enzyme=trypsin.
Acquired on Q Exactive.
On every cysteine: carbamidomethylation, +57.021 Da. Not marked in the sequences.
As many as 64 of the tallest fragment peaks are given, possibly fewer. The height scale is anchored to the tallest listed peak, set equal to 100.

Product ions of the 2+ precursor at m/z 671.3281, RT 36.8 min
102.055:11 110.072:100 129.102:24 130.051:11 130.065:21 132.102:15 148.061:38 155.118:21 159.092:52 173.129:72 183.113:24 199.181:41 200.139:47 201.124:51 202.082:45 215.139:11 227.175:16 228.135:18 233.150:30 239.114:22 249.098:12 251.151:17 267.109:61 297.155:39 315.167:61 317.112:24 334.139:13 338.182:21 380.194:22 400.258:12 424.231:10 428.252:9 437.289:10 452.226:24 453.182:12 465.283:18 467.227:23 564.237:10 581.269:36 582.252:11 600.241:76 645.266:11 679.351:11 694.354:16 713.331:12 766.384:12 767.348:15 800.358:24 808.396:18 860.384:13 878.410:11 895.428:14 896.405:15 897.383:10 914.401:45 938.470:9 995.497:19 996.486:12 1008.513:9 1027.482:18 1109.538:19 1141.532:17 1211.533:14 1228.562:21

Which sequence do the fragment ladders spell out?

The precursor ion (m/z 671.3281, charge 2+) has a neutral mass of 1340.642 Da.

y ladder (C-terminus first), start = water + proton (19.018):
y1 148.061: +129.043 = E
y2 334.139: +186.078 = W
y4 600.241: +266.102 = possibly E + H
y5 713.331: +113.090 = L/I
y6 800.358: +87.027 = S
y7 914.401: +114.043 = N
y8 1027.482: +113.081 = L/I
y9 1141.532: +114.050 = N
y10 1228.562: +87.030 = S
Subtracting the last y ion from MH+: 113.09 = L/I

b ions: N-terminus first, starting mass one proton (1.007):
b2 201.124: +200.117 = possibly L/I + S, or T + V
b3 315.167: +114.043 = N
b4 428.252: +113.085 = L/I
b ion 1008.513: +580.261 = residues not identified by this step
Whole peptide (MH+, less water) minus the last b ion: 315.13 = possibly E + W

Putting the steps together: LSNLNSL[gap 266.102]WE. This is not a full sequence. Mass does not tell L from I, so L stands for either.

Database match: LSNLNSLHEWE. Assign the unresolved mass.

HE weighs 266.102, for the gap of 266.102.
Total: 1340.636 Da calculated, 1340.642 Da from the precursor.

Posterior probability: 99%
Labelled peaks: 148.061 y1; 334.139 y2; 600.241 y4; 713.331 y5; 800.358 y6; 914.401 y7; 1027.482 y8; 1141.532 y9; 1228.562 y10; 201.124 b2; 315.167 b3; 428.252 b4; 1008.513 b9; 130.051 y1-H2O; 897.383 y7-NH3; 1211.533 y10-NH3; 183.113 b2-H2O; 297.155 b3-H2O; 173.129 a2; 400.258 a4; 200.139 NL-CO internal; 202.082 SN internal; 228.135 NL internal; 239.114 HE-CO internal; 249.098 HE-H2O internal; 251.151 LH internal; 267.109 HE internal; 338.182 SLH internal; 380.194 LHE internal; 452.226 NSLH internal; 467.227 SLHE internal; 102.055 immonium E; 110.072 immonium H; 159.092 immonium W